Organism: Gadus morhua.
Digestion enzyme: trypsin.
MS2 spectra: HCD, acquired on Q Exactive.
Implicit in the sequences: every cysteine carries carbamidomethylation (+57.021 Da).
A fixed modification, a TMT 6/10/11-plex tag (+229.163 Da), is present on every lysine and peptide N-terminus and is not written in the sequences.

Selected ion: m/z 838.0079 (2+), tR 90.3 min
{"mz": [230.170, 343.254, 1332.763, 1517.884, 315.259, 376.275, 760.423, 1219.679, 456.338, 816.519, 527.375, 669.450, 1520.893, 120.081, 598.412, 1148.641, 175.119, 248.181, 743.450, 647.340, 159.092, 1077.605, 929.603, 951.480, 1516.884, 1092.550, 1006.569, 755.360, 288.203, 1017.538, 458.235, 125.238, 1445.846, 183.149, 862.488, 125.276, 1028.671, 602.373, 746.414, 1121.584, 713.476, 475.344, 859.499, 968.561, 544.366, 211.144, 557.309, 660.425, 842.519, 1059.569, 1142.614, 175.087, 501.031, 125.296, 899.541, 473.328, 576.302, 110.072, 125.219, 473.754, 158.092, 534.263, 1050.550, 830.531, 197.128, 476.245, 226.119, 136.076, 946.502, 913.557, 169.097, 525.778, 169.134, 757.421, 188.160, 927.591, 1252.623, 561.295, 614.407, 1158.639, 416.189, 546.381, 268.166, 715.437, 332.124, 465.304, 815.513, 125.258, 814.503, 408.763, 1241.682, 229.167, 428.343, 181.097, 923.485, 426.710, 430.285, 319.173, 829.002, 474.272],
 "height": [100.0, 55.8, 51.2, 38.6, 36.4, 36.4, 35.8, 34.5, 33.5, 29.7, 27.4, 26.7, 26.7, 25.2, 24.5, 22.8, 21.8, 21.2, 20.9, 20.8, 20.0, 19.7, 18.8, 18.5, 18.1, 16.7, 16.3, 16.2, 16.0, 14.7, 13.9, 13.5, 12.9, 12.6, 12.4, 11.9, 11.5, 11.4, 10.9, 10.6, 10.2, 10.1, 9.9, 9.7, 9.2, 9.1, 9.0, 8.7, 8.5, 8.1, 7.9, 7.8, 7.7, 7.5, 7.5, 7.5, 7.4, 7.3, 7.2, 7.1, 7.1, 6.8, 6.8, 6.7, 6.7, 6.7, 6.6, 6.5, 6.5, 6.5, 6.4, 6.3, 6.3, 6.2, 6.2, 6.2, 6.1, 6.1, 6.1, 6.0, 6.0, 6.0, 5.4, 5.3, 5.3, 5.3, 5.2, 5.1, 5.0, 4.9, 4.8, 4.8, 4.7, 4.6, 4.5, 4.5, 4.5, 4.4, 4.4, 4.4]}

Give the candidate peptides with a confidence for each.
ILAAAFIVLTNSGR (confidence 0.99)

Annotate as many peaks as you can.
230.17 whole tag, 343.25 b1, 1332.76 y13, 315.26 a1, 1219.68 y12, 456.34 b2, 816.52 b6, 527.38 b3, 669.45 b5, 120.08 imm F, 598.41 b4, 1148.64 y11, 175.12 y1, 1077.61 y10, 929.60 b7, 1006.57 y9, 1028.67 b8, 746.41 y7, 859.50 y8, 158.09 y1-NH3, 534.26 y5, 416.19 y4-NH3, 428.34 a2, 319.17 y3, 829.00 p-H2O++

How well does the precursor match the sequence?
Against the calculated m/z of 838.0088, the error is -1.1 ppm.

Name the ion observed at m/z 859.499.
The annotation at m/z 859.499 is y8, which stands for the last 8 residues (IVLTNSGR), charge 1+.

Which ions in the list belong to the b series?
b1, b2, b3, b4, b5, b6, b7 and b8.